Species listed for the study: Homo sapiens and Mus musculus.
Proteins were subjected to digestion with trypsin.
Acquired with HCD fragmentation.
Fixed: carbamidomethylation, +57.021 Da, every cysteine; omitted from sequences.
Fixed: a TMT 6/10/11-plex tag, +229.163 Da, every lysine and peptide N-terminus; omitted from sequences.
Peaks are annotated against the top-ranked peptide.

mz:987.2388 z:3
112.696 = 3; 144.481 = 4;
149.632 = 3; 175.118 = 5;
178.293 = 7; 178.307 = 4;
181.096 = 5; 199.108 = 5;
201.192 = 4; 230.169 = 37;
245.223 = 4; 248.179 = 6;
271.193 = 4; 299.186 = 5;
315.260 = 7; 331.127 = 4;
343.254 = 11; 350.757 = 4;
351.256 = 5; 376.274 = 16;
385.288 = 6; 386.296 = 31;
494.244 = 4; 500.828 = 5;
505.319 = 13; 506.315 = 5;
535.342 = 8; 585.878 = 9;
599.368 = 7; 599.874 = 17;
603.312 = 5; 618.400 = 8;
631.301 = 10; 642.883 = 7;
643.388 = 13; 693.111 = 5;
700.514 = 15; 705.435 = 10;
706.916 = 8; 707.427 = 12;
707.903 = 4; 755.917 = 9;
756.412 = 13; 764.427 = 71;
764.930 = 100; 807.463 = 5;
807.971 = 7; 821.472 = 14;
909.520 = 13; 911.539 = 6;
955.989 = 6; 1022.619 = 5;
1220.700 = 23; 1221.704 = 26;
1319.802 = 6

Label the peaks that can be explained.
y1 = 376.274, y2 = 505.319, y3 = 618.400, y4 = 705.435, y6 = 909.520, y7 = 1022.619, y9 = 1220.700, y10 = 1319.802, b1 = 343.254, b2 = 700.514, b2++ = 350.757, b6++ = 535.342, b7++ = 599.368, b8++ = 642.883, b9++ = 706.916, b10++ = 764.427, b10-NH3++ = 755.917, a1 = 315.260, int PTIGFS = 603.312, cleaved tag = 230.169, b10-NH3++ 13C = 756.412, b10++ 13C = 764.930, y9 13C = 1221.704

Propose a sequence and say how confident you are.
  LKPSNAQSQDIVPTIGFSIEK (confidence 99%)

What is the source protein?
ADP-ribosylation factor-like protein 6 (Arl6, O88848, Mus musculus), residues 37 to 57.